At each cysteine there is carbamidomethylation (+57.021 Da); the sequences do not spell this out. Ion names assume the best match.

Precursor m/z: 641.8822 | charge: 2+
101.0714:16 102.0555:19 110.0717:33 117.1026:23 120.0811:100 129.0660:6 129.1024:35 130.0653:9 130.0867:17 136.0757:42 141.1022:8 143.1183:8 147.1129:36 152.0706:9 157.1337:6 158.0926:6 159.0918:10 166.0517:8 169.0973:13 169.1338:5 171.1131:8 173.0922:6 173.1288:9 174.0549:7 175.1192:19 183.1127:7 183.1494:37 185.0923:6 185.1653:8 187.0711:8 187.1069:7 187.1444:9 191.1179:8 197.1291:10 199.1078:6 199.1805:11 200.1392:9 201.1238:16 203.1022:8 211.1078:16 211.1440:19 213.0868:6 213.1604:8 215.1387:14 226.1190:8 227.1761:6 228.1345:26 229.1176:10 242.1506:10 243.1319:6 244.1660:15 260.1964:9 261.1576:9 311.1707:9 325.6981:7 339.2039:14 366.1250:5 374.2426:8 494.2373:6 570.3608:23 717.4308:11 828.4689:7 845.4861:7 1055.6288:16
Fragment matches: y1 (147.1129), y2 (260.1964), y3 (374.2426), y5 (570.3608), y6 (717.4308), y7 (845.4861), y9 (1055.6288), b2 (228.1345), y1-H2O (129.1024), y1-NH3 (130.0867), y7-NH3 (828.4689), b2-NH3 (211.1078), a2 (200.1392), internal-PVN (311.1707), internal-QPI (339.2039), immonium Q (101.0714), immonium F (120.0811)
Possible identities:
- VQPIQFPVNIK | 99%
PTMs: none
Calculated monoisotopic mass: 1281.7445 Da
Precursor mass error: +4.2 ppm
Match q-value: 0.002
Protein: G domain-containing protein (noa-1, O18196)
Location: 753-763
Measured neutral mass: 1281.750 Da
Stretches of unproven order: V1-Q2, P3-I4, P7-V8

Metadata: Species listed for the study: Caenorhabditis elegans and Homo sapiens. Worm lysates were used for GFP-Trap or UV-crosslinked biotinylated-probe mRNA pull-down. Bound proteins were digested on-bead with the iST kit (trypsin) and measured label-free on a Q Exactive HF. The peptides come from proteins digested with trypsin. Fragmentation was carried out by HCD, with Q Exactive HF as the instrument.